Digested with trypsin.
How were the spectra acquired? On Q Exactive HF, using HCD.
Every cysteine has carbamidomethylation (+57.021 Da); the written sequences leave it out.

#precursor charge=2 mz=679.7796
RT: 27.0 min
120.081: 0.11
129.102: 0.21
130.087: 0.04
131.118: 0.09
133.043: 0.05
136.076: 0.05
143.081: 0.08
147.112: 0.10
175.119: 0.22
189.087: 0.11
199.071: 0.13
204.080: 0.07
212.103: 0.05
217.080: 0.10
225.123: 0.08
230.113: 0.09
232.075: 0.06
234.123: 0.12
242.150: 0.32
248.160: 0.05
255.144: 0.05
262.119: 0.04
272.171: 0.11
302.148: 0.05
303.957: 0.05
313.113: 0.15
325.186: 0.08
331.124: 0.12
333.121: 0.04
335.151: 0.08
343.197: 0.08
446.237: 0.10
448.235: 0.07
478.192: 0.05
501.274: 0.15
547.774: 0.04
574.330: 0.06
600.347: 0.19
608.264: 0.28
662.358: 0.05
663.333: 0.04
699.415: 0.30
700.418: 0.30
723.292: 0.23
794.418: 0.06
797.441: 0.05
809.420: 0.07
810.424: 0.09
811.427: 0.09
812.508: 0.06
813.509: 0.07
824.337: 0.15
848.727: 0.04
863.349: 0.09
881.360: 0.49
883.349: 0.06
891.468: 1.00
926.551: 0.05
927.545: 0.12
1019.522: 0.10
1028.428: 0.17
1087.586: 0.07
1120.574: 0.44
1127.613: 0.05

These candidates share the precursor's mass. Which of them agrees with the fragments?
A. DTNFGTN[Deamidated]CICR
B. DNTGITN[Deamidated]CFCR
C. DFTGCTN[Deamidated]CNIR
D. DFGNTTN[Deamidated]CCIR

Choice A (DTNFGTN[Deamidated]CICR). Matched fragment ions of the b and y series: 11 for A, 4 for B, 1 for C and 5 for D.

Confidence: 99%
Ions assigned: 175.119 = y1, 335.151 = y2, 448.235 = y3, 608.264 = y4, 723.292 = y5, 824.337 = y6, 881.360 = y7, 1028.428 = y8, 217.080 = b2, 331.124 = b3, 478.192 = b4, 863.349 = y7-18, 199.071 = b2-18, 313.113 = b3-18, 189.087 = a2, 120.081 = F immonium, 133.043 = C(cam) immonium